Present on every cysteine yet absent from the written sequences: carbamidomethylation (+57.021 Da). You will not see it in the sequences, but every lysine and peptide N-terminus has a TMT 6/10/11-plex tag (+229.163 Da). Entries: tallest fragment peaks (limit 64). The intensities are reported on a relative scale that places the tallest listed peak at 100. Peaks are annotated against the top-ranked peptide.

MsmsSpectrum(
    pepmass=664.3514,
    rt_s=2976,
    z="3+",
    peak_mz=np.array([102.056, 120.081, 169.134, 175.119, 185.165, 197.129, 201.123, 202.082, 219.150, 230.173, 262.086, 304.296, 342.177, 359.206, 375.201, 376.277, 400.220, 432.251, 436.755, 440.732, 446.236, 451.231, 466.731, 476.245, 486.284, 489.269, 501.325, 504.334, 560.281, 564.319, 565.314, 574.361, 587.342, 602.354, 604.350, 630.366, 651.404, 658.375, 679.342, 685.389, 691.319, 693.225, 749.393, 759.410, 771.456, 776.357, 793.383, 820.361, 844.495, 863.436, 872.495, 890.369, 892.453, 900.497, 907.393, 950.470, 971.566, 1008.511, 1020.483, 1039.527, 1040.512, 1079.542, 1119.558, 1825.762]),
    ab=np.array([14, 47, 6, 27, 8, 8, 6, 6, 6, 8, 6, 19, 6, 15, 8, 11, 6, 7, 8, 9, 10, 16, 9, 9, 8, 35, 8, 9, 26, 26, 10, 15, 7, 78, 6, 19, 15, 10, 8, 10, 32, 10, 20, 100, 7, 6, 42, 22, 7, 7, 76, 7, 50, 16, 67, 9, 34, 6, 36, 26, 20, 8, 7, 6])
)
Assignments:
175.119,y1 +R
359.206,y3 +PS
446.236,y4 +S
560.281,y5 +N
691.319,y6 +M
820.361,y7 +E
907.393,y8 +S
1020.483,y9 +L
1119.558,y10 +V
501.325,b3 +TGL
630.366,b4 +E
759.410,b5 +E
872.495,b6 +L
971.566,b7 +V
342.177,y3-NH3
890.369,y8-NH3
844.495,a6
201.123,int(LS)
202.082,int(NS)
102.056,immonium E
230.173,whole tag
Proposed peptide: TGLEELVLSEMNSPSR - firm
Mods: only the fixed ones | Calculated mass: 1990.0244 Da | Cleavages seen: 12 of 15 | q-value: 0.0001 | Residues the ladder does not order: T1-L3, P14-S15

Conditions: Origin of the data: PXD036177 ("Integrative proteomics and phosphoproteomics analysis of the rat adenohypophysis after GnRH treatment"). The analysed material came from Rattus norvegicus. Experimental condition: material: adenohypophysis; multiplexed conditions: negative control and GnRH (gonadorelin) treated. Digestion of the proteins employed trypsin. Precursors were fragmented using HCD; instrument: Q Exactive HF.